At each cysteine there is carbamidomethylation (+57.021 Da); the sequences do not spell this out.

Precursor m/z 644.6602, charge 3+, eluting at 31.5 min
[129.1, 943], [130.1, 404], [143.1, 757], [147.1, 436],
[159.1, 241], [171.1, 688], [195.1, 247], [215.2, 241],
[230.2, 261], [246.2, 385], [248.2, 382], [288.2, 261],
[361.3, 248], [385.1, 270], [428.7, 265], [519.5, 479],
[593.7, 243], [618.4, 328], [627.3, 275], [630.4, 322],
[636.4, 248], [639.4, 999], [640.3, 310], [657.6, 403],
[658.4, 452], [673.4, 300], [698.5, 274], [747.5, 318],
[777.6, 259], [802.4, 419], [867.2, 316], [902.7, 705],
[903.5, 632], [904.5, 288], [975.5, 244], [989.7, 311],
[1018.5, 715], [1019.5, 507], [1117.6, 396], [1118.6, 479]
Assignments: y1 +K 147.1, y2 +T 248.2, y3 +L 361.3, y6 +VAS 618.4, y7 +E 747.5, y16^2 867.2, y17^2 +A 902.7, b8^2 428.7, b11^2 +AEE 593.7, y1-H2O 129.1, y2-H2O 230.2, b13-H2O^2 698.5, b15-H2O^2 777.6
Candidate sequences: {"KANERADAAEEEVASLTK": "firm, 99%"}
Elemental formula: C79H134N24O32; Calculated monoisotopic mass: 1930.9596 Da; Share of listed intensity explained: 31%; Backbone bonds with an ion: 8 of 17; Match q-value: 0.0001; Protein's organism: Exaiptasia diaphana

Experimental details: Derived from Exaiptasia diaphana. Proteins were proteolysed with trypsin. Spectra were recorded on Orbitrap Fusion Lumos using HCD fragmentation. The fragment scans are low resolution (about ±0.5 m/z).